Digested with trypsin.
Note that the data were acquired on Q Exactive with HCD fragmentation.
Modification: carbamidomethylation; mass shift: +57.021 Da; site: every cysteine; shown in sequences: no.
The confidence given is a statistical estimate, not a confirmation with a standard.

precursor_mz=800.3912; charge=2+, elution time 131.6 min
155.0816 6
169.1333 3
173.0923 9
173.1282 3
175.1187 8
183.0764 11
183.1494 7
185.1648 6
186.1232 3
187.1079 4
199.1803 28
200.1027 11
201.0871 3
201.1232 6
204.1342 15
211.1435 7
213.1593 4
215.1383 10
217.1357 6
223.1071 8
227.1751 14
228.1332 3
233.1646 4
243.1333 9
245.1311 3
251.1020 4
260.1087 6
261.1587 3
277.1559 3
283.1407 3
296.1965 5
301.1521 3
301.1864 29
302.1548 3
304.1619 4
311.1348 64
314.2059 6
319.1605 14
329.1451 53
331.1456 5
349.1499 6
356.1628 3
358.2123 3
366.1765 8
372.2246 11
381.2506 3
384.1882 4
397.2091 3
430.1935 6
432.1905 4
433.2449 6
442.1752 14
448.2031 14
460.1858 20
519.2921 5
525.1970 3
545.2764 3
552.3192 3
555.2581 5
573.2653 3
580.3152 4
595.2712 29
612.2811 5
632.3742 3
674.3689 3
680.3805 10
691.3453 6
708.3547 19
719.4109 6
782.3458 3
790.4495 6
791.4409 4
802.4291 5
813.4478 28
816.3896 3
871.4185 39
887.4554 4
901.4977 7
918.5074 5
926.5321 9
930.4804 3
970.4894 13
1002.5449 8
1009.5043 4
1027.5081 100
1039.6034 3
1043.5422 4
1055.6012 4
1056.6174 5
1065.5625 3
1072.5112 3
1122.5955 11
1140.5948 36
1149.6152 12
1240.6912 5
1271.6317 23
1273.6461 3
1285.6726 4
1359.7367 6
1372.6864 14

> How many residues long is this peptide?
The peptide has 14 residues.

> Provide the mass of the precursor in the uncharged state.
The neutral mass is 1598.768 Da, from (m/z − 1.00728) × 2.

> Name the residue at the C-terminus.
Residue: lysine (K).

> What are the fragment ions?
173.09  a2
183.08  b2-18
186.12  y2-18
187.11  y2-17
200.10  int(AQ)
201.09  b2
204.13  y2
217.14  int(MI-28)
233.16  int(LF-28)
245.13  int(MI)
261.16  int(LF)
277.16  int(YL)
301.15  a3
302.15  int(MIG)
311.13  b3-18
319.16  y3
329.15  b3
331.15  int(AQM)
430.19  y4-18
432.19  a4
433.24  int(IGVY)
442.18  b4-18
448.20  y4
460.19  b4
545.28  a5
555.26  b5-18
573.27  b5
595.27  y5
612.28  b6-18
691.35  y12-18(2+)
708.35  y6
871.42  y7
970.49  y8
1009.50  y9-18
1027.51  y9
1140.59  y10
1271.63  y11

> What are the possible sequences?
EAQMIGVYLFEDGK (confident)
Probable co-eluting peptide: IISYGFQASLFAPGK, charge 2, m/z 799.93; its peaks: b2 227.18, y3 301.19, b3 314.21, y4 372.22, y5 519.29, y6 632.37, y7 719.41, y8 790.45, y9 918.51, y11 1122.60, y13 1372.69